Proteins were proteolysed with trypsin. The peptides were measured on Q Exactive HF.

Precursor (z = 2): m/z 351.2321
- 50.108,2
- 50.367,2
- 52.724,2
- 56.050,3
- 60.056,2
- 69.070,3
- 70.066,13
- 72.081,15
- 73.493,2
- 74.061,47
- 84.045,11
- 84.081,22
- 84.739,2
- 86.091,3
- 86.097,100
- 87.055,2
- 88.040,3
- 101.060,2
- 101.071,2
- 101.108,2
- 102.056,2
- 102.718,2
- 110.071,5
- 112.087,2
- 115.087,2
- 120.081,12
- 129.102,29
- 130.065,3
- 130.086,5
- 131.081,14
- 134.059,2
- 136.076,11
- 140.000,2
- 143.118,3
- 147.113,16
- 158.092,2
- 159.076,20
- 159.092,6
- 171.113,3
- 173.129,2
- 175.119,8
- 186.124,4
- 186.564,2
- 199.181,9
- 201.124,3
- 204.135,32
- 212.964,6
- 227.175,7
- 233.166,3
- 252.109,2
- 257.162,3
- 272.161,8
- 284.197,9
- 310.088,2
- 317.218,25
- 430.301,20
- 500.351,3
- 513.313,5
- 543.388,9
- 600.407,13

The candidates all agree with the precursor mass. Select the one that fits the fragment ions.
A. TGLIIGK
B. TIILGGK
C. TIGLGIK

TGLIIGK, choice A. Match counts for b and y ions: 8 for A, 3 for B and 5 for C.

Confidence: confident
Fragment annotation: [(74.061, "a1"), (84.081, "imm(K-17)"), (86.097, "imm(L/I)"), (101.108, "imm(K)"), (129.102, "y1-18"), (130.086, "y1-17"), (131.081, "a2"), (143.118, "GL-28 internal"), (147.113, "y1"), (159.076, "b2"), (171.113, "GL internal"), (186.124, "y2-18"), (199.181, "LI-28 internal"), (204.135, "y2"), (227.175, "LI internal"), (272.161, "b3"), (284.197, "GLI internal"), (317.218, "y3"), (430.301, "y4"), (543.388, "y5"), (600.407, "y6")]